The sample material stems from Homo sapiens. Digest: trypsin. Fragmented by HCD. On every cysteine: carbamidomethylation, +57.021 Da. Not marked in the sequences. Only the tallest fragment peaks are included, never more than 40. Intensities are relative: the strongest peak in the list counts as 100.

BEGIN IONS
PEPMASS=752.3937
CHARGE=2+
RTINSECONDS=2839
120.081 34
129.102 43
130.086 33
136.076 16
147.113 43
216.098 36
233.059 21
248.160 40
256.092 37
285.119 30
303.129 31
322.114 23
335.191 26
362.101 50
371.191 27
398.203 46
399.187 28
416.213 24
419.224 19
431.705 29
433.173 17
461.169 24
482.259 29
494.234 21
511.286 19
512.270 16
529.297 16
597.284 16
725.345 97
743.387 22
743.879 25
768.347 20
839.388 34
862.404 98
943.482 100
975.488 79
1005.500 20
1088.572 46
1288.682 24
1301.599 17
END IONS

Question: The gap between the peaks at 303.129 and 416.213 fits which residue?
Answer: Difference 113.084, in line with leucine or isoleucine (L/I) (residue mass 113.084).

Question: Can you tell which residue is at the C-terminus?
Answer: That is lysine (K).

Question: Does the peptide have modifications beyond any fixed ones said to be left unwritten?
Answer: No modifications to list.

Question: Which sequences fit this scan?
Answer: QSSLILHGADFSTK, 0.99

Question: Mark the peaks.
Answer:
862.40 y8
725.35 y7
975.49 y9
1088.57 y10
398.20 b4-H2O
129.10 y1-H2O
147.11 y1
248.16 y2
216.10 b2
120.08 imm(F)
130.09 y1-NH3
303.13 b3
285.12 b3-H2O
431.71 y8^2
482.26 y4
399.19 b4-NH3
335.19 y3
743.88 precursor-NH3^2
416.21 b4
1288.68 y12
743.39 precursor-H2O^2
1005.50 b10-NH3
511.29 b5-H2O
512.27 b5-NH3
529.30 b5
597.28 y5